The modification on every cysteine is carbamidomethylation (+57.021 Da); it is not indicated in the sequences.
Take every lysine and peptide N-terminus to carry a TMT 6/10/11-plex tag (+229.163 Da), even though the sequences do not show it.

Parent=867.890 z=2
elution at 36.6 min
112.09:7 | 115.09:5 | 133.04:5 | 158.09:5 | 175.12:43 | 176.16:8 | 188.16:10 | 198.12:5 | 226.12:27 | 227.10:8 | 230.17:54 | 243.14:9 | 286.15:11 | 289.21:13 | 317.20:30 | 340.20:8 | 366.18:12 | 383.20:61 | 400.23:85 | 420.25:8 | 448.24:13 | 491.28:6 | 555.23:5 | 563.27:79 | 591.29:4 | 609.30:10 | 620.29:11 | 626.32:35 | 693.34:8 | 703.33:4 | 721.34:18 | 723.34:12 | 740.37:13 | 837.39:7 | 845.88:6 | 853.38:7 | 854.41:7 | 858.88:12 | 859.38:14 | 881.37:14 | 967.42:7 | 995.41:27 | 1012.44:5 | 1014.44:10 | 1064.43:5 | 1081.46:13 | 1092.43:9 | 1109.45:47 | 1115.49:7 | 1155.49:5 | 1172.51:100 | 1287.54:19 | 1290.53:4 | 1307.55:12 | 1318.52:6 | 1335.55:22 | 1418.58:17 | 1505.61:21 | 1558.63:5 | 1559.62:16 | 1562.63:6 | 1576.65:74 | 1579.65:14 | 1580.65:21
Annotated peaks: 175.12 y1, 400.23 y3, 626.32 y5, 740.37 y6, 854.41 y7, 1014.44 y8, 1115.49 y9, 1172.51 y10, 1287.54 y11, 1418.58 y12, 317.20 b1, 448.24 b2, 563.27 b3, 620.29 b4, 721.34 b5, 881.37 b6, 995.41 b7, 1109.45 b8, 1335.55 b10, 158.09 y1-NH3, 286.15 y2-NH3, 383.20 y3-NH3, 609.30 y5-NH3, 723.34 y6-NH3, 837.39 y7-NH3, 1155.49 y10-NH3, 703.33 b5-H2O, 1092.43 b8-NH3, 1318.52 b10-NH3, 289.21 a1, 420.25 a2, 693.34 a5, 853.38 a6, 967.42 a7, 1081.46 a8, 1307.55 a10, 858.88 parent-H2O^2, 859.38 parent-NH3^2, 198.12 internal PQ-CO, 226.12 internal PQ, 227.10 internal PE, 112.09 imm R-NH3, 133.04 imm C(cam), 230.17 intact tag
Call: SMDGTCNNPEPQR
Conf.: 99%
Alternative assignments: none found
Mods: only the fixed ones; Monoisotopic mass: 1733.7664 Da; Share of listed intensity explained: 79%; Bond coverage: 10 of 12; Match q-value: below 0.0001; Protein: Chorion peroxidase (Pxt, Q9VEG6); Position in protein: 239-251; Taxon: Drosophila melanogaster; Precursor neutral mass: 1733.765 Da; Order taken from the database: P9-E10, P11-Q12

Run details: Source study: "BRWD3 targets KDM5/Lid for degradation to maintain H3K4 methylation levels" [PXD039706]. Species of origin: Drosophila melanogaster. The sample: material: embryos; time: 18-24 h after egg laying; extract: anti-HA immunoprecipitation; mixed conditions: BRWD3-HA IP and Oregon-R control IP, 3 replicates each. The protease here was trypsin. The fragmentation method was HCD, and the measurements were made on Orbitrap Fusion.